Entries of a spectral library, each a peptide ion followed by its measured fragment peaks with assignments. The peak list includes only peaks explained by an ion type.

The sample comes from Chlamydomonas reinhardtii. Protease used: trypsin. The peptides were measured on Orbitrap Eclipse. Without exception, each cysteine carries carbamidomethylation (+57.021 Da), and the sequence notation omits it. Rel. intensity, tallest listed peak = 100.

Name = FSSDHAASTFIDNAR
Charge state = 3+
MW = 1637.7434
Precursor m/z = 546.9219
#m/z;relative abundance;label
175.119;4;y1
207.113;9;a2
235.108;7;b2
246.156;3;y2
294.659;14;y5(2+)
340.125;3;SDH internal
360.199;27;y3
368.193;11;y6(2+)
411.163;3;SDHA internal
443.688;9;b9-18(2+)
452.694;4;b9(2+)
458.200;2;y4-17
475.226;100;y4
517.223;7;b10-18(2+)
526.228;6;b10(2+)
540.919;4;parent-18(3+)
574.226;4;b5
588.311;91;y5
601.800;3;y11(2+)
645.263;7;b6
702.829;16;y13(2+)
716.300;16;b7
735.379;36;y6
737.340;3;y14-18(2+)
746.345;20;y14(2+)
785.322;7;b8-18
803.332;10;b8
836.426;8;y7
886.369;27;b9-18
904.380;26;b9
923.458;10;y8
994.495;9;y9
1023.453;3;a10
1033.438;15;b10-18
1051.448;26;b10
1065.533;5;y10
END
Confidence: 0.99

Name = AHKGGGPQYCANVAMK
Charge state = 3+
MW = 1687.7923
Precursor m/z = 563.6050
#m/z;relative abundance;label
181.108;7;a2
209.103;45;b2
226.119;10;PQ internal
278.153;17;y2
285.155;5;ANV internal
303.161;25;b7(2+)
324.102;5;YC internal
337.198;6;b3
346.118;7;CAN internal
349.190;26;y3
358.185;6;b8-18(2+)
358.677;40;b8-17(2+)
367.190;47;b8(2+)
397.188;14;y7(2+)
440.209;14;b9-17(2+)
445.186;8;CANV internal
448.259;9;y4
448.722;46;b9(2+)
478.720;16;y8(2+)
508.263;21;b6
528.737;15;b10(2+)
539.926;13;y15(3+)
557.930;55;parent-17(3+)
582.763;5;y10-17(2+)
583.264;6;y10-17(2+) 13C
591.276;5;y10(2+)
591.778;6;y10(2+) 13C
621.277;9;b12(2+)
633.339;61;y6
670.812;10;b13(2+)
706.330;14;b14(2+)
732.341;6;y14-17(2+)
733.374;26;b8
740.855;27;y14(2+)
771.851;5;b15(2+)
776.344;5;y7-17
793.369;100;y7
896.437;8;b9
956.432;86;y8
1067.464;15;y9-17
1084.491;8;y9
END
Confidence: 0.99